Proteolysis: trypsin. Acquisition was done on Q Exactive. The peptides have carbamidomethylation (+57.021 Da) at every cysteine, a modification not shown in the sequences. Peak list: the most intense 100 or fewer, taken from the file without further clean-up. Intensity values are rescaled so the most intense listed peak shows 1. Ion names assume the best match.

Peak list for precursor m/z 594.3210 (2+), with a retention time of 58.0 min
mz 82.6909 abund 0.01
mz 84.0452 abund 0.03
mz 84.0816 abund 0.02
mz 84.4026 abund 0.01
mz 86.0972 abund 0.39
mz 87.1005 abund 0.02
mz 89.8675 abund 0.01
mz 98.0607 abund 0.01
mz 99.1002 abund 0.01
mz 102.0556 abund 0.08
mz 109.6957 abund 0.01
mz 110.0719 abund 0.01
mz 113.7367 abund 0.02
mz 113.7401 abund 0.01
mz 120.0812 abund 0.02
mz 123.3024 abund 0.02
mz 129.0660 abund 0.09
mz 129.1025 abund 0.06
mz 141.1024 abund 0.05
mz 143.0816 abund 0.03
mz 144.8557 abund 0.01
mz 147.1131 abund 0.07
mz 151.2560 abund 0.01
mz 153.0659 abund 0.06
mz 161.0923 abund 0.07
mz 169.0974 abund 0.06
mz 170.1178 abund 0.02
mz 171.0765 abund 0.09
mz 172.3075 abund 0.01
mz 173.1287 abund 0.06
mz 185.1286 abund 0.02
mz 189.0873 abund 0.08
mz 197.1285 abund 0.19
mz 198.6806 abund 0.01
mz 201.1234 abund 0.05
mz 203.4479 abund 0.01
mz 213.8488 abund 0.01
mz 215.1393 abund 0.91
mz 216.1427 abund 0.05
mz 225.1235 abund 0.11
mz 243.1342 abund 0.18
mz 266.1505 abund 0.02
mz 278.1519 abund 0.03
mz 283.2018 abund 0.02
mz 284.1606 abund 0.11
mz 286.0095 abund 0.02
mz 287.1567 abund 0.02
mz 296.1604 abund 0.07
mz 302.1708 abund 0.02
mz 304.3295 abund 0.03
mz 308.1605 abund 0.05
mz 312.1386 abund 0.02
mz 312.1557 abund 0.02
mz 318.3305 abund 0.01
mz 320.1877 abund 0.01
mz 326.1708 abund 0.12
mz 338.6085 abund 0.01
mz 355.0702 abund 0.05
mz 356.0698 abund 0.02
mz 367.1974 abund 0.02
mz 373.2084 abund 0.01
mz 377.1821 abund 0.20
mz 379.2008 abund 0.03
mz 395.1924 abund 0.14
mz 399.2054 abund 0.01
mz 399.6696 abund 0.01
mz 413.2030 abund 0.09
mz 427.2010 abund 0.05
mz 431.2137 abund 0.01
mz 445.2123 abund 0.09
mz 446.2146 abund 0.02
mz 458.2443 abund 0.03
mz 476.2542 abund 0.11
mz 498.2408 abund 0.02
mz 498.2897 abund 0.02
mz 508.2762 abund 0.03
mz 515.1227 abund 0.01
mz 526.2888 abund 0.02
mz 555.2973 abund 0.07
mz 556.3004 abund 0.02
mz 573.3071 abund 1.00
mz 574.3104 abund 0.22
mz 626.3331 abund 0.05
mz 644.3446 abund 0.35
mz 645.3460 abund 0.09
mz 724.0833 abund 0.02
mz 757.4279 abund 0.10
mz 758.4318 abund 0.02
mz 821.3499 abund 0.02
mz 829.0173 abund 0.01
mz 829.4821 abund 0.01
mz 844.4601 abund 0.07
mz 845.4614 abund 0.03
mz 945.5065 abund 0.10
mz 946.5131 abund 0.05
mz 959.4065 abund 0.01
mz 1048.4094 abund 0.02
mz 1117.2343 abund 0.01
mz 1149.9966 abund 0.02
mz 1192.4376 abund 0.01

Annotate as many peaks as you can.
E-18 immonium 84.0452, K-17 immonium 84.0816, L/I immonium 86.0972, L/I immonium 13C 87.1005, a1 102.0556, y1-18 129.1025, AP-28 internal 141.1024, y1 147.1131, TS-28 internal 161.0923, AP internal 169.0974, TS-18 internal 171.0765, SL-28 internal 173.1287, LA internal 185.1286, TS internal 189.0873, SL internal 201.1234, a2 215.1393, a2 13C 216.1427, b2-18 225.1235, b2 243.1342, APP internal 266.1505, y2 278.1519, ITS-18 internal 284.1606, y5^2 287.1567, PPT internal 296.1604, ITS internal 302.1708, b3-18 326.1708, APPT internal 367.1974, TSLA internal 373.2084, y3 379.2008, b4-18 413.2030, PPTM internal 427.2010, b4 431.2137, y4-18 458.2443, y4 476.2542, b5-18 526.2888, y5-18 555.2973, y5-18 13C 556.3004, y5 573.3071, y5 13C 574.3104, y6-18 626.3331, y6 644.3446, y6 13C 645.3460, y7 757.4279, y7 13C 758.4318, y8 844.4601, y8 13C 845.4614, y9 945.5065, y9 13C 946.5131

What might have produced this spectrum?
EITSLAPPTMK - 99%

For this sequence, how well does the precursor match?
Theory gives m/z 594.3207; the error is then +0.6 ppm.

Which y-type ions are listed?
y1, y2, y3, y4, y5, y6, y7, y8 and y9.